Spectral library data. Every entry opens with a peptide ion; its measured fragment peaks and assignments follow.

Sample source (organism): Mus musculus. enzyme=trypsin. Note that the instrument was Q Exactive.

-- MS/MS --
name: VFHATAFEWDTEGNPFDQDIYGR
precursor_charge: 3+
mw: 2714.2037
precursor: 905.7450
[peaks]
217.134 = 13
232.140 = 13 y2
360.156 = 15 internal-PFD
384.203 = 36 b3
395.203 = 45 y3
455.243 = 26 b4
508.289 = 87 y4
528.254 = 12
538.279 = 15 b5-18
555.771 = 102 y9^2
578.042 = 62
589.263 = 11
603.244 = 34 internal-PFDQD
609.314 = 66 b6-18
623.314 = 56 y5
627.322 = 58 b6
653.263 = 12
657.305 = 23
702.340 = 34
733.362 = 15 y6-18
734.349 = 48 y6-17
751.376 = 183 y6
756.384 = 12 b7-18
766.338 = 36
774.394 = 112 b7
779.951 = 12
804.368 = 13
815.435 = 20
849.381 = 14 y7-17
866.400 = 277 y7
871.458 = 10
875.428 = 12
877.425 = 11
879.427 = 16
885.427 = 20 b8-18
903.437 = 299 b8
946.466 = 44
1010.466 = 29
1013.468 = 250 y8
1017.507 = 11
1061.519 = 19 a9
1071.486 = 21
1081.504 = 18
1089.518 = 82 b9
1093.496 = 24 y9-17
1104.532 = 36
1110.523 = 1000 y9
1168.540 = 44
1176.591 = 25
1186.538 = 18 b10-18
1204.545 = 112 b10
1224.560 = 90 y10
1232.578 = 26
1236.567 = 18
1281.585 = 344 y11
1288.581 = 21
1305.607 = 18
1410.615 = 60 y12
1416.611 = 26 b12-18
1434.631 = 28 b12
1491.668 = 27 b13
1512.683 = 36
1587.670 = 29 b14-18
1605.694 = 118 b14
2396.776 = 58
Estimated confidence: very high, 99%

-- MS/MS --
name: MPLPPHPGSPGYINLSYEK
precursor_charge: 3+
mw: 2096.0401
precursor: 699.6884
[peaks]
183.149 = 32 internal-PL-28
201.106 = 12 a2
211.144 = 18 internal-PL
235.120 = 24 internal-PH
258.145 = 15 y2-18
276.155 = 15 y2
294.181 = 13
324.175 = 11 b3-18
332.172 = 32 internal-PPH
342.184 = 72 b3
439.220 = 47 y3
445.258 = 15 internal-LPPH
526.252 = 80 y4
542.311 = 17 internal-PLPPH
545.278 = 25
555.270 = 44
559.273 = 50
573.279 = 33 internal-PPHPGS
592.305 = 43 y10^2
615.813 = 31
639.336 = 43 y5
645.353 = 28 a6
650.329 = 39
658.352 = 18 internal-PGYINL
659.347 = 15
668.354 = 13
673.349 = 48 b6
712.855 = 52 y13^2
722.442 = 12
727.353 = 46
736.361 = 17 y6-17
753.379 = 159 y6
765.375 = 16
772.381 = 117 y14-18^2
781.386 = 116 y14^2
783.413 = 28
786.380 = 24
829.917 = 49 b16^2
862.425 = 36
866.461 = 101 y7
869.437 = 47 y16-18^2
869.934 = 68 y16-17^2
878.440 = 1000 y16^2
890.419 = 140
899.459 = 16
914.457 = 19 b9
975.510 = 26
983.510 = 23 y18^2
1003.503 = 129
1020.494 = 13
1029.525 = 64 y8
1068.541 = 12 b11
1086.546 = 142 y9
1100.552 = 24
1117.554 = 105
1183.600 = 363 y10
1203.630 = 37
1230.614 = 119
1252.629 = 33 y11-18
1270.614 = 75
1278.581 = 25
1299.640 = 56
1317.656 = 108
1327.665 = 196 y12
1406.694 = 87 y13-18
1424.706 = 953 y13
1543.747 = 22 y14-18
1561.760 = 81 y14
1609.758 = 55
1658.812 = 227
Estimated confidence: very high, 99%

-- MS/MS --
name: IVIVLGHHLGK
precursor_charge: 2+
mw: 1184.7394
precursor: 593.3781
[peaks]
84.081 = 15 imm K-17
86.097 = 116 imm L/I
110.071 = 17 imm H
120.082 = 12
129.103 = 43 y1-18
130.086 = 11 y1-17
136.076 = 12
143.118 = 15 internal-LG-28
147.113 = 14 y1
171.113 = 12 internal-LG
173.129 = 18
185.165 = 331 a2
201.123 = 10
204.134 = 38 y2
213.160 = 356 b2
215.139 = 16
243.134 = 27
244.165 = 11
251.151 = 61 internal-HL
275.124 = 30 internal-HH
279.098 = 50
281.221 = 31
284.195 = 12
285.010 = 39
293.113 = 29
308.171 = 24 internal-LGH
312.228 = 40 internal-VIV
314.137 = 54
317.217 = 34 y3
326.243 = 238 b3
332.146 = 62 internal-GHH
355.070 = 78
370.198 = 16
378.165 = 91
381.224 = 79 y7^2
383.267 = 12 internal-IVLG
407.239 = 25 internal-VLGH
417.235 = 63
418.992 = 13
419.242 = 13
421.756 = 24
425.312 = 55 b4
428.207 = 20
430.758 = 66 y8^2
436.266 = 47 y4-18
445.230 = 153 internal-LGHH
454.278 = 313 y4
485.221 = 19
487.301 = 68 y9^2
492.329 = 19
516.302 = 83
520.326 = 69 b10^2
530.314 = 64
536.833 = 19 y10^2
544.301 = 134
550.000 = 27
558.313 = 209
591.334 = 160 y5
613.317 = 53
615.339 = 38
629.390 = 212
633.334 = 29
639.372 = 32
642.357 = 183
648.358 = 515 y6
657.382 = 416
657.920 = 42
714.403 = 46
742.472 = 46
743.429 = 117
761.441 = 1000 y7
770.462 = 188
827.482 = 59
842.497 = 187
860.507 = 895 y8
869.534 = 51 b8
885.442 = 107
955.579 = 129
973.592 = 816 y9
Estimated confidence: very high, 99%

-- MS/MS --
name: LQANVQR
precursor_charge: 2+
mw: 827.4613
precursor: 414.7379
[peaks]
70.065 = 85
72.081 = 30 imm V
73.047 = 11
84.045 = 19 imm Q-17
84.079 = 58
86.096 = 529 imm L/I
91.058 = 16
101.071 = 23 imm Q
110.072 = 55
112.087 = 26 imm R-17
115.087 = 13
120.081 = 272
127.087 = 19
129.066 = 12
129.102 = 176
130.086 = 19
131.118 = 259
136.076 = 34
143.117 = 20
147.113 = 40
155.081 = 36
157.108 = 12 y1-18
158.092 = 49 y1-17
162.091 = 12
170.092 = 18
171.077 = 26
173.128 = 50
175.119 = 297 y1
183.076 = 37
186.088 = 42 internal-AN
186.123 = 18
197.128 = 27
198.087 = 85
199.180 = 39
200.127 = 32
207.112 = 20
208.097 = 109
215.139 = 20
218.149 = 16
225.123 = 153 b2-17
226.154 = 14
228.135 = 20 internal-VQ
230.113 = 57
240.134 = 15
241.130 = 21
242.150 = 272 b2
244.165 = 15
251.115 = 24
253.166 = 13
268.141 = 15
269.124 = 106
272.172 = 42
285.156 = 39 internal-ANV
286.151 = 243 y2-17
287.134 = 68
297.119 = 115
298.597 = 17
300.117 = 37
303.179 = 204 y2
308.177 = 156
313.189 = 23 b3
314.621 = 36
315.126 = 12
320.593 = 73
328.698 = 29
340.253 = 65
344.976 = 292
349.190 = 727
353.687 = 25
354.255 = 31
359.272 = 24
365.692 = 37
368.189 = 79
378.227 = 37
380.191 = 27
385.218 = 102 y3-17
392.063 = 33
396.189 = 75
397.221 = 132
401.214 = 50
402.245 = 174 y3
429.740 = 55
471.758 = 149
499.259 = 92 y4-17
514.776 = 146
516.285 = 264 y4
562.961 = 66
587.326 = 1000 y5
605.928 = 70
Estimated confidence: very high, 98%